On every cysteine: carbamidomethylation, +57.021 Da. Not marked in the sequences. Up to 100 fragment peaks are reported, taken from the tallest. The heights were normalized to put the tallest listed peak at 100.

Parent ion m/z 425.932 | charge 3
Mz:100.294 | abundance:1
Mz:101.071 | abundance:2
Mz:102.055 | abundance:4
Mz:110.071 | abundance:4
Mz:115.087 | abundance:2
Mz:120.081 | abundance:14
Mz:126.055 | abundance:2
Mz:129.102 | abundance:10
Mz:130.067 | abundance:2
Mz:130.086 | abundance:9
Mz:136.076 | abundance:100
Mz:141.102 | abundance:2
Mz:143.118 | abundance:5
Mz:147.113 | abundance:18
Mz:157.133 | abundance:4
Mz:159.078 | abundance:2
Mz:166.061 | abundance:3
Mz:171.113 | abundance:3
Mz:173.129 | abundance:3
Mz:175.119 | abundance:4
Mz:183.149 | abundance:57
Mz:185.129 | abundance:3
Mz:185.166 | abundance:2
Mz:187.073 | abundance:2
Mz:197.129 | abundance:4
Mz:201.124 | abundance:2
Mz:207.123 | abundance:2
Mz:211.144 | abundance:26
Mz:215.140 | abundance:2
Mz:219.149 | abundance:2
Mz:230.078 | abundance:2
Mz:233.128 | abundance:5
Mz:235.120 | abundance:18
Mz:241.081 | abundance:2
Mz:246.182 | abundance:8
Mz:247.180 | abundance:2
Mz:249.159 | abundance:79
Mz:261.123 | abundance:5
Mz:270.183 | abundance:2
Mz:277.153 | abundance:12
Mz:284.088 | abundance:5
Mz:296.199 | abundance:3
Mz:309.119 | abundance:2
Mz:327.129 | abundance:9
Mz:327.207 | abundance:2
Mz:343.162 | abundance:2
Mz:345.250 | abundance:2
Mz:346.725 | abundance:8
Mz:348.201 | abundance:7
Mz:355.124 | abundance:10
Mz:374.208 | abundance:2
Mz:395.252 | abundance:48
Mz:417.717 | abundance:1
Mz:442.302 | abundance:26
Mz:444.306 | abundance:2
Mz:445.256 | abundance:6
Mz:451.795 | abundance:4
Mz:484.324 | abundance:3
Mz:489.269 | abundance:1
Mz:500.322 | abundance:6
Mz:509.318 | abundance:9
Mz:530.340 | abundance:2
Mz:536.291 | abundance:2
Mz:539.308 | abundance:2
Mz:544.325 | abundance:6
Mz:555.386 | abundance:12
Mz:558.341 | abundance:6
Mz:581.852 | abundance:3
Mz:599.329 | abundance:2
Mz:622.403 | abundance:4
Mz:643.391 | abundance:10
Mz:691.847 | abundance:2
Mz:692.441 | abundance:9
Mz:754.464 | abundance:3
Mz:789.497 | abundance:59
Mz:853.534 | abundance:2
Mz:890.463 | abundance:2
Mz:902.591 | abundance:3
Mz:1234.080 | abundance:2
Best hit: IYPLPHLPVVK (high, 99%)
Mods: none; Elemental formula: C64H102N14O13; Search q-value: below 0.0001; Measured neutral mass: 1274.774 Da; Order not fixed by the main ion series: none
Explained peaks: 110.071: immonium H | 129.102: y1-H2O | 130.086: y1-NH3 | 136.076: immonium Y | 147.113: y1 | 173.129: y3 2+ | 183.149: PL-CO internal | 197.129: PV internal | 207.123: PH-CO internal | 211.144: PL internal | 233.128: YP-CO internal | 235.120: PH internal | 246.182: y2 | 249.159: a2 | 261.123: YP internal | 277.153: b2 | 296.199: PVV internal | 345.250: y3 | 346.725: y6 2+ | 348.201: LPH internal | 374.208: b3 | 395.252: y7 2+ | 442.302: y4 | 445.256: PLPH internal | 451.795: y8 2+ | 500.322: y9 2+ | 544.325: PHLPV internal | 555.386: y5 | 558.341: PLPHL internal | 581.852: y10 2+ | 643.391: PHLPVV internal | 692.441: y6 | 789.497: y7 | 902.591: y8

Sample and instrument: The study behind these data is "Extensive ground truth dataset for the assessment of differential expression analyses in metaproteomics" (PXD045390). The protease here was trypsin. The instrument in this experiment was Orbitrap Exploris 480; ions were fragmented by HCD.